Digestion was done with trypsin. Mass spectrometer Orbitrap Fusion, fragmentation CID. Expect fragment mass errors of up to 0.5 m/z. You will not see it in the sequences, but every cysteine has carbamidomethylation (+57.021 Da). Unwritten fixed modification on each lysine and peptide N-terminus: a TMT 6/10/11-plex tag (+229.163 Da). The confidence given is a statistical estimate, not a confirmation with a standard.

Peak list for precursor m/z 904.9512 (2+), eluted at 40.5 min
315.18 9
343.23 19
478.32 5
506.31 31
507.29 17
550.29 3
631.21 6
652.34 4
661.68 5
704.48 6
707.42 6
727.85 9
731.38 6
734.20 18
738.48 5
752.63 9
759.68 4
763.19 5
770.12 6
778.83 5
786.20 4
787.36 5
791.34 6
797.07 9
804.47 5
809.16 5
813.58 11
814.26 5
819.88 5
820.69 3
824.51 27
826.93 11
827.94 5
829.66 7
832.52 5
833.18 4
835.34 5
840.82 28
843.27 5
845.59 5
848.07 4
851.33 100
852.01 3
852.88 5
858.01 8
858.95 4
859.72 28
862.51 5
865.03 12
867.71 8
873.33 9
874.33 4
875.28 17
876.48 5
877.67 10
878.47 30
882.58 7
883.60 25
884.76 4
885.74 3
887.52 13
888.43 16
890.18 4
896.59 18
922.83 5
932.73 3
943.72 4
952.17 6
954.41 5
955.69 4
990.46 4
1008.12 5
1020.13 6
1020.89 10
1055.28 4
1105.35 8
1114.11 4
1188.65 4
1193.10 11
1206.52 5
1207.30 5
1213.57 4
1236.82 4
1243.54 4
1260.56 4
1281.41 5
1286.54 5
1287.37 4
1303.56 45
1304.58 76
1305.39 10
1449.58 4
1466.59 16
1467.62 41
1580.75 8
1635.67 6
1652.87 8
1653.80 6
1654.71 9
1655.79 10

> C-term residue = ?
Arginine (R)

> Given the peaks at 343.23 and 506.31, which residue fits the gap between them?
Delta = 163.08; match: tyrosine (Y) (residue mass 163.06).

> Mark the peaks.
mz,ion
1105.35,y_9
1206.52,y_10
1303.56,y_11
1466.59,y_12
734.20,y_12++
343.23,b_1
506.31,b_2
704.48,b_4
791.34,b_5
1260.56,b_9
1188.65,y_10-H2O
1286.54,y_11-NH3
1449.58,y_12-NH3
315.18,a_1
478.32,a_2
1287.37,y_11-NH3 isotope

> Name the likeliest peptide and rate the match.
LYPTSCHTACTLR (very strong, 98%)